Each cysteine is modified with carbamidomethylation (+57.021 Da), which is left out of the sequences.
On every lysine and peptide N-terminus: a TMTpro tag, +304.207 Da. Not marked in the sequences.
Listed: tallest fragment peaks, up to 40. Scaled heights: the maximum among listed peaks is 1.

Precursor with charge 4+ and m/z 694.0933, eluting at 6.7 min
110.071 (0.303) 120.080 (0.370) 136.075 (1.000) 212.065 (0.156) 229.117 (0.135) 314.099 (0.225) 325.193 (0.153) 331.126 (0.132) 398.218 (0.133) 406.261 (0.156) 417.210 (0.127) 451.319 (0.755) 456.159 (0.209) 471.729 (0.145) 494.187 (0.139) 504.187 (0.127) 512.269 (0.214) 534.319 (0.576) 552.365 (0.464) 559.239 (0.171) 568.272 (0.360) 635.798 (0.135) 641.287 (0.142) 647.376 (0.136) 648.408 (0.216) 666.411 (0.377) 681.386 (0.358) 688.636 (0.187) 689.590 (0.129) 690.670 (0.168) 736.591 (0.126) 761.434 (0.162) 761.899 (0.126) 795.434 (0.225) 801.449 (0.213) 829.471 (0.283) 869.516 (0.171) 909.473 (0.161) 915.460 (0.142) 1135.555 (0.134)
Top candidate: TQFNNNEYSQDLDAYNTK
Estimated confidence: high, 99%
Mods: only the fixed ones
Backbone bonds with an ion: 9 of 17
Protein: Apolipoprotein B-100 (APOB, P04114)
Observed mass: 2772.344 Da
Peak assignments:
110.071 (0.303)[n/a] 120.080 (0.370)[F immonium] 136.075 (1.000)[Y immonium] 212.065 (0.156)[n/a] 229.117 (0.135)[internal DL] 314.099 (0.225)[n/a] 325.193 (0.153)[y3-NH3++] 331.126 (0.132)[internal SQD] 398.218 (0.133)[n/a] 406.261 (0.156)[b1+] 417.210 (0.127)[n/a] 451.319 (0.755)[y1+] 456.159 (0.209)[n/a] 471.729 (0.145)[n/a] 494.187 (0.139)[internal NEYS] 504.187 (0.127)[n/a] 512.269 (0.214)[n/a] 534.319 (0.576)[b2+] 552.365 (0.464)[y2+] 559.239 (0.171)[n/a] 568.272 (0.360)[n/a] 635.798 (0.135)[n/a] 641.287 (0.142)[n/a] 647.376 (0.136)[n/a] 648.408 (0.216)[n/a] 666.411 (0.377)[y3+] 681.386 (0.358)[b3+] 688.636 (0.187)[n/a] 689.590 (0.129)[parent-H2O++++] 690.670 (0.168)[n/a] 736.591 (0.126)[n/a] 761.434 (0.162)[n/a] 761.899 (0.126)[n/a] 795.434 (0.225)[b4+] 801.449 (0.213)[n/a] 829.471 (0.283)[y4+] 869.516 (0.171)[n/a] 909.473 (0.161)[b5+] 915.460 (0.142)[n/a] 1135.555 (0.134)[n/a]

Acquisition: The sample was prepared from Homo sapiens. Recorded for this sample: run type: fraction series; material: spinal cord tissue; extract: high-pH reversed-phase peptide fraction; fraction: 62. The protease used was trypsin. Mass spectrometer: Orbitrap Astral. Fragmentation method: HCD.